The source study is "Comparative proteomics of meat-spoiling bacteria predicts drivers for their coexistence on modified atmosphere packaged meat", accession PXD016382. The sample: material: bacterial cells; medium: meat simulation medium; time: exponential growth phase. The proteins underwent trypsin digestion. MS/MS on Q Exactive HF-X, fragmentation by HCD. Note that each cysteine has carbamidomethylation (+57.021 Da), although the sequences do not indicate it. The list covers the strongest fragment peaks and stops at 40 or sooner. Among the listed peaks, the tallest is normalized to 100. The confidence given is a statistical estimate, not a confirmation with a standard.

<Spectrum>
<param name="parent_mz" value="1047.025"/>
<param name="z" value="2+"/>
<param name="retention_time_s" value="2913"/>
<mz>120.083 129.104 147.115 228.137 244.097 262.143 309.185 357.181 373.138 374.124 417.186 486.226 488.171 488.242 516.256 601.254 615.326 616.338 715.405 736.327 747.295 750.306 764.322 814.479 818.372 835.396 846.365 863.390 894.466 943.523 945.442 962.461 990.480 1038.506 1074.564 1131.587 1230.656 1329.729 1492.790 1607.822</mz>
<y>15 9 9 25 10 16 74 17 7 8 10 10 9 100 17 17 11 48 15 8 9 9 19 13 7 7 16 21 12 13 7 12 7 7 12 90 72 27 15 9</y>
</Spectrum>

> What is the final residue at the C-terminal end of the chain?
Lysine [K].

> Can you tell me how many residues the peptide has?
It has 18 residues.

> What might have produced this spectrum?
LNEEDYVVGMEVVKPEDK
ID confidence: near certain

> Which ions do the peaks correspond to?
129.104 (y(1)-H2O); 147.115 (y(1)); 228.137 (b(2)); 244.097 (NE internal); 262.143 (y(2)); 357.181 (b(3)); 373.138 (NEE internal); 374.124 (EED internal); 417.186 (VGME internal); 486.226 (b(4)); 488.171 (NEED internal); 488.242 (y(4)); 601.254 (b(5)); 616.338 (y(5)); 715.405 (y(6)); 736.327 (a(6)); 747.295 (b(6)-NH3); 764.322 (b(6)); 814.479 (y(7)); 835.396 (a(7)); 846.365 (b(7)-NH3); 863.390 (b(7)); 943.523 (y(8)); 962.461 (b(8)); 990.480 (y(17)++); 1038.506 (p-NH3++); 1074.564 (y(9)); 1131.587 (y(10)); 1230.656 (y(11)); 1329.729 (y(12)); 1492.790 (y(13)); 1607.822 (y(14))

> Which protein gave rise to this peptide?
DNA gyrase subunit A (gyrA, A0A2X0Q2P5, Brochothrix thermosphacta), residues 693 to 710.

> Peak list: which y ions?
y1, y2, y4, y5, y6, y7, y8, y9, y10, y11, y12, y13, y14 and y17.